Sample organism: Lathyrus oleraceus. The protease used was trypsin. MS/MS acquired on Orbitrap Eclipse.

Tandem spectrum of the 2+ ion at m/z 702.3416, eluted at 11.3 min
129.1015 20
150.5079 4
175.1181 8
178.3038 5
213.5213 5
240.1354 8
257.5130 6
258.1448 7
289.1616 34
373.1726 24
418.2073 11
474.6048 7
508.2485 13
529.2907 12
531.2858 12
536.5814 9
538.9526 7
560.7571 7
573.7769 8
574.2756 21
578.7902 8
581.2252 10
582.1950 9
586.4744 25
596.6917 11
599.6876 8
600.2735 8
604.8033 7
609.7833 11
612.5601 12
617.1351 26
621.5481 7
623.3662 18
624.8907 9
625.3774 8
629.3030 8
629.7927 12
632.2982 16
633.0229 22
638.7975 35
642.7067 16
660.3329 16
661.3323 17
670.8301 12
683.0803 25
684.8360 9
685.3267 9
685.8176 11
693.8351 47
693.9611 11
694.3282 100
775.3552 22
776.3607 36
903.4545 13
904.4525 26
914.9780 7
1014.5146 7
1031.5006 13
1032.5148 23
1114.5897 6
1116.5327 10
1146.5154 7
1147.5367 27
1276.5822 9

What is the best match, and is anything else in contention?
KEDQKDEIENR, 0.99

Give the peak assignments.
175.1181 y1 | 289.1616 y2 | 418.2073 y3 | 531.2858 y4 | 660.3329 y5 | 775.3552 y6 | 903.4545 y7 | 1031.5006 y8 | 573.7769 y9^2+ | 258.1448 b2 | 373.1726 b3 | 629.7927 y10-NH3^2+ | 240.1354 b2-H2O | 693.8351 precursor-NH3^2+